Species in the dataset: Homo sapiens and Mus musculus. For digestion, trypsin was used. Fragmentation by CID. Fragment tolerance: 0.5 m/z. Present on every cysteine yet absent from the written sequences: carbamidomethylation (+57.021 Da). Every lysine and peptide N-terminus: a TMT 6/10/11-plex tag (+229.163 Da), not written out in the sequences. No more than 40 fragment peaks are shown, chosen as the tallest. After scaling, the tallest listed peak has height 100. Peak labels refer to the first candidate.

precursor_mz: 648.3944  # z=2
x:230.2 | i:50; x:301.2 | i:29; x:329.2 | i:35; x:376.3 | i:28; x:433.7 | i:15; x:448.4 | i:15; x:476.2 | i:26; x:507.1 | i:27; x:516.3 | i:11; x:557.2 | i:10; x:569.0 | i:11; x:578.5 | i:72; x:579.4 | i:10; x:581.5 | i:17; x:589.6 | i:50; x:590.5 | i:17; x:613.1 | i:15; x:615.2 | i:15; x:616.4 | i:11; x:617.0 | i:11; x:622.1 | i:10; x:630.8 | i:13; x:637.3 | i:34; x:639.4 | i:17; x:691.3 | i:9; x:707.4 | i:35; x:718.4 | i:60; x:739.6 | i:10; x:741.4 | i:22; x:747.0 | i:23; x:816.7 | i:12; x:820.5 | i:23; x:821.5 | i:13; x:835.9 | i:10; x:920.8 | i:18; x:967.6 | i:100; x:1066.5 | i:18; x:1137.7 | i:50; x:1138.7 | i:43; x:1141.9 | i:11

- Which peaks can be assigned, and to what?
  301.2 is a1+ | 329.2 is b1+ | 376.3 is y1+ | 448.4 is a2+ | 476.2 is b2+ | 507.1 is y2+ | 578.5 is y3+ | 579.4 is y3+ isotope | 589.6 is b3+ | 590.5 is b3+ isotope | 639.4 is precursor-H2O++ | 707.4 is y4+ | 718.4 is b4+ | 820.5 is y5+ | 821.5 is y5+ isotope | 967.6 is y6+

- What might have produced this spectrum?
  VFLEAMK
ID confidence: confident, 99%
Close rivals: none close

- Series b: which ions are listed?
  b1, b2, b3 and b4.

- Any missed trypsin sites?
  No.